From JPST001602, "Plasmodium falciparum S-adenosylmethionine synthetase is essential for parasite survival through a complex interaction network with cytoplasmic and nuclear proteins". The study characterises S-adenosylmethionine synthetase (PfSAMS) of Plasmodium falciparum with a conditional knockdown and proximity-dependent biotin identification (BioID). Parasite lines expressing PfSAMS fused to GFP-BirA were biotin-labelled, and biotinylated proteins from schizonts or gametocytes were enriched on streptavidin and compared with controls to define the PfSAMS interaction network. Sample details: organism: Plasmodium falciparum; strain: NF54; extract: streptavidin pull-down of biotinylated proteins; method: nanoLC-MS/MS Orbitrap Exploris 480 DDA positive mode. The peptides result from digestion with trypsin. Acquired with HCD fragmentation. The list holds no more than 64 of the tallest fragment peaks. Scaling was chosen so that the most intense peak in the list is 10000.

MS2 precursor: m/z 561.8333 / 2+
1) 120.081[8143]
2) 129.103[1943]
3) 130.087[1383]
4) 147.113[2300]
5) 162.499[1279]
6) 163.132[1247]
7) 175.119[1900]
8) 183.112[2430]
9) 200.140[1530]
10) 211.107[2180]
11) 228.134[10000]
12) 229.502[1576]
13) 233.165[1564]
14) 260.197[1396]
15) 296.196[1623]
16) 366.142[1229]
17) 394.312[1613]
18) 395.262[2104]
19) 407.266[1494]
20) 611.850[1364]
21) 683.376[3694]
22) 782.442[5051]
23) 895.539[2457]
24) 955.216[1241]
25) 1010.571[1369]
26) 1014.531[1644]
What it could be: {"LNIVEFFIK": "99%"}
Modifications: none
Chemical formula: C56H87N11O13
Explained intensity: 61%
Backbone bonds with an ion: 6 of 8
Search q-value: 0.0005
Precursor neutral mass: 1121.652 Da
Peaks accounted for: 120.08 [imm(F)], 129.10 [y1-H2O], 130.09 [y1-NH3], 147.11 [y1], 200.14 [a2], 211.11 [b2-NH3], 228.13 [b2], 260.20 [y2], 407.27 [y3], 683.38 [y5], 782.44 [y6]